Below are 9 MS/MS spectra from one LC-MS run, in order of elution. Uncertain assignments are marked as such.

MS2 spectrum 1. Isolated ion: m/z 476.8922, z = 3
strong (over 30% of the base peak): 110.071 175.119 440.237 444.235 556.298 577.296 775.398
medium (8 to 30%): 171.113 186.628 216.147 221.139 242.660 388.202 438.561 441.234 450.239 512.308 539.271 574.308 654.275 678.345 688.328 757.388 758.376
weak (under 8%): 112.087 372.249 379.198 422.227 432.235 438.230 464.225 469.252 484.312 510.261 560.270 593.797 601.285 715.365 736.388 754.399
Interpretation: [iTRAQ4plex]-ARS[Phospho]DPTHQHR
Assignment confidence: 0.99
PTMs: an iTRAQ 4-plex tag on the N-terminus and phosphorylation on S3
Molecular formula: C52[13C]3H90N22[15N]O20P
Precursor mass error: +0.5 ppm
Intensity explained: 80%
Peak annotations: [(175.119, "y1"), (440.237, "y3"), (577.296, "y4"), (678.345, "y5"), (775.398, "y6"), (388.202, "y6++"), (216.147, "b1"), (372.249, "b2"), (186.628, "b2++"), (654.275, "b4"), (422.227, "y3-H2O"), (560.270, "y4-NH3"), (757.388, "y6-H2O"), (758.376, "y6-NH3"), (379.198, "y6-H2O++"), (221.139, "b3-H3PO4++"), (556.298, "b4-H3PO4"), (754.399, "b6-H3PO4"), (510.261, "b8-H3PO4++"), (444.235, "p-H3PO4+++"), (464.225, "int PTHQ"), (601.285, "int PTHQH"), (110.071, "imm(H)"), (112.087, "imm(R-NH3)"), (441.234, "y3 13C")]

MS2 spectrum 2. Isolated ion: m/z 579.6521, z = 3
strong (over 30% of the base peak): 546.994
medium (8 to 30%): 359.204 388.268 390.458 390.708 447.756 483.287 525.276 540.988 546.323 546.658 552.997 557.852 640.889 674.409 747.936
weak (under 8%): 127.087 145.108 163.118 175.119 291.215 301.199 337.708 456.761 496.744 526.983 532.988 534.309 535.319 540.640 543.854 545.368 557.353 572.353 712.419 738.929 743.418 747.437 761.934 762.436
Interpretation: [iTRAQ4plex]-AGK[iTRAQ4plex]EPAK[iTRAQ4plex]PS[Phospho]PSR
Assignment confidence: 0.99
PTMs: an iTRAQ 4-plex tag on the N-terminus, an iTRAQ 4-plex tag on K3, an iTRAQ 4-plex tag on K7 and phosphorylation on S9
Molecular formula: C64[13C]9H126N20[15N]3O23P
Precursor mass error: -0.2 ppm
Intensity explained: 53%
Peak annotations: [(175.119, "y1"), (359.204, "y3"), (545.368, "b3"), (674.409, "b4"), (337.708, "b4++"), (557.852, "b7++"), (525.276, "y5-H3PO4"), (483.287, "y8-H3PO4++"), (712.419, "y11-H3PO4++"), (640.889, "b9-H3PO4++"), (546.994, "p-H3PO4+++"), (145.108, "cleaved tag")]

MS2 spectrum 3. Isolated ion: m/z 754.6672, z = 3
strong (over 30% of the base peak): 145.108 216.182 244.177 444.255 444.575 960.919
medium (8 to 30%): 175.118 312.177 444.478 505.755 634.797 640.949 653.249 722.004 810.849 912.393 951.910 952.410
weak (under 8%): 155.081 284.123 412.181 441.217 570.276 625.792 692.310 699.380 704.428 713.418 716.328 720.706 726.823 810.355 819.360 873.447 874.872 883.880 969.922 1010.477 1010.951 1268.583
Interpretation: [iTRAQ4plex]-VPGEQGS[Phospho]DEEHC[Carbamidomethyl]K[iTRAQ4plex]EHR
Assignment confidence: 0.99
PTMs: an iTRAQ 4-plex tag on the N-terminus, phosphorylation on S7, carbamidomethylation on C12 and an iTRAQ 4-plex tag on K13
Molecular formula: C83[13C]6H141N28[15N]2O35PS
Precursor mass error: +1.0 ppm
Intensity explained: 58%
Peak annotations: [(175.118, "y1"), (312.177, "y2"), (441.217, "y3"), (713.418, "y4"), (873.447, "y5"), (505.755, "y6++"), (570.276, "y7++"), (1268.583, "y8"), (634.797, "y8++"), (692.310, "y9++"), (244.177, "b1"), (625.792, "y8-H2O++"), (726.823, "y10-H3PO4++"), (819.360, "y12-H3PO4++"), (883.880, "y13-H3PO4++"), (912.393, "y14-H3PO4++"), (960.919, "y15-H3PO4++"), (216.182, "a1"), (722.004, "p-H3PO4+++"), (155.081, "int PG"), (284.123, "int PGE"), (412.181, "int PGEQ"), (145.108, "cleaved tag")]

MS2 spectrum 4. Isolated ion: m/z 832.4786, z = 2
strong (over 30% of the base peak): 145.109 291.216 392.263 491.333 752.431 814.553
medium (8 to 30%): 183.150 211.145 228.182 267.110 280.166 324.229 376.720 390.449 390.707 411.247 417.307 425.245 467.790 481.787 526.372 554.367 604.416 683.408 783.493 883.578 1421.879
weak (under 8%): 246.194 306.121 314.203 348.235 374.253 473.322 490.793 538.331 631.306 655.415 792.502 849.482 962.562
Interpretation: [iTRAQ4plex]-K[iTRAQ4plex]HES[Phospho]PLLVTK[iTRAQ4plex]
Assignment confidence: 0.99
PTMs: an iTRAQ 4-plex tag on the N-terminus, an iTRAQ 4-plex tag on K1, phosphorylation on S4 and an iTRAQ 4-plex tag on K10
Molecular formula: C64[13C]9H127N17[15N]3O21P
Precursor mass error: -0.5 ppm
Intensity explained: 80%
Peak annotations: [(291.216, "y1"), (392.263, "y2"), (491.333, "y3"), (604.416, "y4"), (814.553, "y6"), (417.307, "b1"), (554.367, "b2"), (683.408, "b3"), (374.253, "y2-H2O"), (473.322, "y3-H2O"), (883.578, "y7-H3PO4"), (752.431, "b4-H3PO4"), (849.482, "b5-H3PO4"), (425.245, "b5-H3PO4++"), (962.562, "b6-H3PO4"), (481.787, "b6-H3PO4++"), (538.331, "b7-H3PO4++"), (526.372, "a2"), (655.415, "a3"), (783.493, "p-H3PO4++"), (183.150, "int PL-CO"), (211.145, "int PL"), (267.110, "int HE"), (314.203, "int LVT"), (324.229, "int PLL"), (145.109, "cleaved tag")]

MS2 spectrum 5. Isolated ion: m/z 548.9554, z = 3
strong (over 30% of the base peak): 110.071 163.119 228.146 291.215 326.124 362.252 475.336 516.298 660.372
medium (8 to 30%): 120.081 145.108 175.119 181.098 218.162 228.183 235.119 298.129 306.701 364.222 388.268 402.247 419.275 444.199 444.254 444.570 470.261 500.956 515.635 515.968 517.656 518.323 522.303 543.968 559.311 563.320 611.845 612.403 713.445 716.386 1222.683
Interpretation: [iTRAQ4plex]-T[Phospho]PPHFQTHLAK[iTRAQ4plex]
Assignment confidence: 0.99
PTMs: an iTRAQ 4-plex tag on the N-terminus, phosphorylation on T1 and an iTRAQ 4-plex tag on K11
Molecular formula: C67[13C]6H114N19[15N]2O20P
Precursor mass error: +0.9 ppm
Intensity explained: 58%
Peak annotations: [(291.215, "y1"), (362.252, "y2"), (475.336, "y3"), (306.701, "y4++"), (713.445, "y5"), (563.320, "y8++"), (1222.683, "y9"), (611.845, "y9++"), (660.372, "y10++"), (326.124, "b1"), (559.311, "b4-H3PO4"), (298.129, "a1"), (516.298, "p-H3PO4+++"), (235.119, "int PH"), (110.071, "imm(H)"), (120.081, "imm(F)"), (145.108, "cleaved tag")]

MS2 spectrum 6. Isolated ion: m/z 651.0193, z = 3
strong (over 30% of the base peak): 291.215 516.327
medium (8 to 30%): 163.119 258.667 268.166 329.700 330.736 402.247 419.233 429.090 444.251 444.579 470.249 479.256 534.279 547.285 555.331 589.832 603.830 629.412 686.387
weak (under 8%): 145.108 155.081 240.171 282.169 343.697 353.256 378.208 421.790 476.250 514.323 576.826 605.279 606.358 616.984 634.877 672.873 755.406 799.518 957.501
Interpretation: [iTRAQ4plex]-HHGPIS[Phospho]TTPGIIPQK[iTRAQ4plex]
Assignment confidence: 0.65
Alternative assignments: [iTRAQ4plex]-HHGPISTT[Phospho]PGIIPQK[iTRAQ4plex] - 0.30
Peak annotations (first sequence): [(291.215, "y1"), (516.327, "y3"), (258.667, "y3++"), (629.412, "y4"), (799.518, "y6"), (282.169, "b1"), (476.250, "b3"), (686.387, "b5"), (343.697, "b5++"), (605.279, "b10++"), (402.247, "y2-NH3"), (755.406, "b6-H3PO4"), (378.208, "b6-H3PO4++"), (957.501, "b8-H3PO4"), (479.256, "b8-H3PO4++"), (155.081, "int GP"), (268.166, "int GPI"), (606.358, "int PGIIPQ"), (145.108, "cleaved tag")]

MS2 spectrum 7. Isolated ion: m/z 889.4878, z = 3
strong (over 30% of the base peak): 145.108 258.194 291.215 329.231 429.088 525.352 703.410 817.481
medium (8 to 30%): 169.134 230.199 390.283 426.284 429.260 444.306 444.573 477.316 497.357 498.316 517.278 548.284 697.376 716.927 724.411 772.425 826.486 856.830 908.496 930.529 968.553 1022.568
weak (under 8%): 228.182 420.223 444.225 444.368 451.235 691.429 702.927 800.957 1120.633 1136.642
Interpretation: [iTRAQ4plex]-LAPVPSPEPQK[iTRAQ4plex]PAPVS[Phospho]PESVK[iTRAQ4plex]
Assignment confidence: 0.99
PTMs: an iTRAQ 4-plex tag on the N-terminus, an iTRAQ 4-plex tag on K11, phosphorylation on S16 and an iTRAQ 4-plex tag on K21
Molecular formula: C110[13C]9H197N27[15N]3O36P
Precursor mass error: -1.6 ppm
Intensity explained: 68%
Peak annotations: [(291.215, "y1"), (390.283, "y2"), (477.316, "y3"), (703.410, "y5"), (258.194, "b1"), (329.231, "b2"), (426.284, "b3"), (525.352, "b4"), (716.927, "b11++"), (968.553, "y8-H3PO4"), (1136.642, "y10-H3PO4"), (817.481, "y13-H3PO4++"), (930.529, "y15-H3PO4++"), (1120.633, "y19-H3PO4++"), (691.429, "b6-H2O"), (230.199, "a1"), (497.357, "a4"), (856.830, "p-H3PO4+++"), (498.316, "int PQK[iTRAQ4plex]"), (724.411, "int PEPQK[iTRAQ4plex]"), (145.108, "cleaved tag")]

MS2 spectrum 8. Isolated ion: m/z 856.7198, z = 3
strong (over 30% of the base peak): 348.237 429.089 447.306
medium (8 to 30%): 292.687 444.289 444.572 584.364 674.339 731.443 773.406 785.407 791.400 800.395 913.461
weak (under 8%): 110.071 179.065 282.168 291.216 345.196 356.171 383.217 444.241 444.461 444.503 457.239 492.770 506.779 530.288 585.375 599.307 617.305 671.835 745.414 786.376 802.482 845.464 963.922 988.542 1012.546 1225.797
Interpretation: [iTRAQ4plex]-HTFSGVAS[Phospho]VESSS[Phospho]GEAFHVGK[iTRAQ4plex]
Assignment confidence: 0.35
Alternative assignments: [iTRAQ4plex]-HTFSGVAS[Phospho]VES[Phospho]SSGEAFHVGK[iTRAQ4plex] - 0.35; [iTRAQ4plex]-HTFSGVAS[Phospho]VESS[Phospho]SGEAFHVGK[iTRAQ4plex] - 0.25
Peak annotations (first sequence): [(291.216, "y1"), (348.237, "y2"), (447.306, "y3"), (584.364, "y4"), (292.687, "y4++"), (731.443, "y5"), (802.482, "y6"), (988.542, "y8"), (282.168, "b1"), (383.217, "b2"), (530.288, "b3"), (617.305, "b4"), (674.339, "b5"), (773.406, "b6"), (599.307, "b4-H2O"), (913.461, "b8-H3PO4"), (457.239, "b8-H3PO4++"), (1012.546, "b9-H3PO4"), (506.779, "b9-H3PO4++"), (745.414, "a6"), (356.171, "int AFH"), (110.071, "imm(H)"), (585.375, "y4 13C")]

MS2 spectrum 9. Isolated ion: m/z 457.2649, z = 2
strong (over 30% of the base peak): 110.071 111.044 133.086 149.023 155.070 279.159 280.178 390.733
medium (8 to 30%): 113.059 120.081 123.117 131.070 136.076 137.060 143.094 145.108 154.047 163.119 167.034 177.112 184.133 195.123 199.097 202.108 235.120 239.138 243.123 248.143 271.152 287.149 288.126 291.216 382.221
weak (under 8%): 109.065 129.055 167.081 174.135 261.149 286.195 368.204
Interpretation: [Acetyl]-AVSHSVK[iTRAQ4plex]
Assignment confidence: 0.60
Alternative assignments: something unlisted - 0.40
Peak annotations: [(291.216, "y1"), (110.071, "imm(H)"), (145.108, "cleaved tag")]

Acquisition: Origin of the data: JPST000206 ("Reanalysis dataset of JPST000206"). Organism: Homo sapiens. Quantitative phosphoproteomics comparing a metastatic clone of the colorectal cancer cell line HCT116 with its non-metastatic parent clone. Experimental condition: strain: HCT116; material: cells; extract: IMAC phosphopeptide enrichment; itraq mix: metastatic clone (116, 117) and non-metastatic parent clone (114, 115). Enzyme used for proteolysis: trypsin. The instrument in this experiment was LTQ Orbitrap Velos.